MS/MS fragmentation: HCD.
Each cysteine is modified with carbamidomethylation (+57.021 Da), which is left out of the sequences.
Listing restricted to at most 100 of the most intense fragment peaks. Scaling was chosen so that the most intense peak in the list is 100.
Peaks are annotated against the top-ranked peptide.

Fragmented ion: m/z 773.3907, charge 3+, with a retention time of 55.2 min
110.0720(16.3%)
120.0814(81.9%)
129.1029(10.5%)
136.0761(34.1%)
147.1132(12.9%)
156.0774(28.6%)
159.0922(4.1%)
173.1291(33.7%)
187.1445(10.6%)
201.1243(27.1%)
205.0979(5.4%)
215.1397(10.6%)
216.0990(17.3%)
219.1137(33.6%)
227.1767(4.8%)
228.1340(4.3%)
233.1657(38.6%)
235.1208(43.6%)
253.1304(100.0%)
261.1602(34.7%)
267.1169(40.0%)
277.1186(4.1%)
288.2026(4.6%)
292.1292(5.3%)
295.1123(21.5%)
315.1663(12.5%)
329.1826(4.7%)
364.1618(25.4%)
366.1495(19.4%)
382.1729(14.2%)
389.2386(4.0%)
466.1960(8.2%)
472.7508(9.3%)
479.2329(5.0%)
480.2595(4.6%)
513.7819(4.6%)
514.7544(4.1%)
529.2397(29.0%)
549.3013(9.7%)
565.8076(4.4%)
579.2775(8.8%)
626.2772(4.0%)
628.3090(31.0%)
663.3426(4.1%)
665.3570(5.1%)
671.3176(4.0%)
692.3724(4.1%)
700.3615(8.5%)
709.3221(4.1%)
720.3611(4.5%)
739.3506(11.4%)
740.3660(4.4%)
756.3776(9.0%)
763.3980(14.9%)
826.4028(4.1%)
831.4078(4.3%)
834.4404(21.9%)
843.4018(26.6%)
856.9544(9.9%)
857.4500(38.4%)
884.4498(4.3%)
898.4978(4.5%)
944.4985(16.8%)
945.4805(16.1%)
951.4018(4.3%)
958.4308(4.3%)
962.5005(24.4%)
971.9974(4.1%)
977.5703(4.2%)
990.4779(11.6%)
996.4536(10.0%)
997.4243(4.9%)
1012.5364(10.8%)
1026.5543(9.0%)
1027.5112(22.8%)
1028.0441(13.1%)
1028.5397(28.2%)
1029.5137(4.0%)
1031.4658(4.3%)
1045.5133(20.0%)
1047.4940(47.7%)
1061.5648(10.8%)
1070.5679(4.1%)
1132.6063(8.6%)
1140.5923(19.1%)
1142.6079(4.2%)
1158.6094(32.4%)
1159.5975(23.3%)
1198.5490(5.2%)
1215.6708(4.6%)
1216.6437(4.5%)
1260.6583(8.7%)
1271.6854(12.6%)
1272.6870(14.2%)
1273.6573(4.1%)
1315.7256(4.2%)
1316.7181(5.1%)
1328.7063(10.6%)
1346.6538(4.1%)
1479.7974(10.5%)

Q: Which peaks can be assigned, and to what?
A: 156.0774 is y1+ +H | 253.1304 is y2+ +P | 382.1729 is y3+ +E | 529.2397 is y4+ +F | 628.3090 is y5+ +V | 756.3776 is y6+ +Q | 843.4018 is y7+ +S | 990.4779 is y8+ +F | 1047.4940 is y9+ +G | 1273.6573 is y11+ +II | 1012.5364 is y18++ | 295.1123 is b2+ +YM | 366.1495 is b3+ +A | 479.2329 is b4+ +L | 1045.5133 is b9+ | 1158.6094 is b10+ +I | 1271.6854 is b11+ +I | 1328.7063 is b12+ +G | 235.1208 is y2-H2O+ | 364.1618 is y3-H2O+ | 739.3506 is y6-NH3+ | 1027.5112 is b9-H2O+ | 514.7544 is b9-NH3++ | 1140.5923 is b10-H2O+ | 267.1169 is a2+ | 187.1445 is int TI-CO | 205.0979 is int GF | 215.1397 is int TI | 216.0990 is int SQ | 227.1767 is int LI | 228.1340 is int QV | 277.1186 is int FE | 292.1292 is int GFS | 315.1663 is int SQV | 110.0720 is H immonium | 120.0814 is F immonium | 136.0761 is Y immonium | 1272.6870 is b11+ 13C

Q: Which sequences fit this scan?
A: YMALIQHSTIIGFSQVFEPH (confidence 0.99)

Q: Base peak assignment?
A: m/z 253.1304 = y2+; the last 2 residues (PH), charge 1+.

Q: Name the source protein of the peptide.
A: Interleukin-17 receptor B (IL17RB, Q9NRM6), residues 207 to 226.

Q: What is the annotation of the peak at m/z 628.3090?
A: m/z 628.3090 is assigned as y5+, that is, the last 5 residues (VFEPH), charge 1+.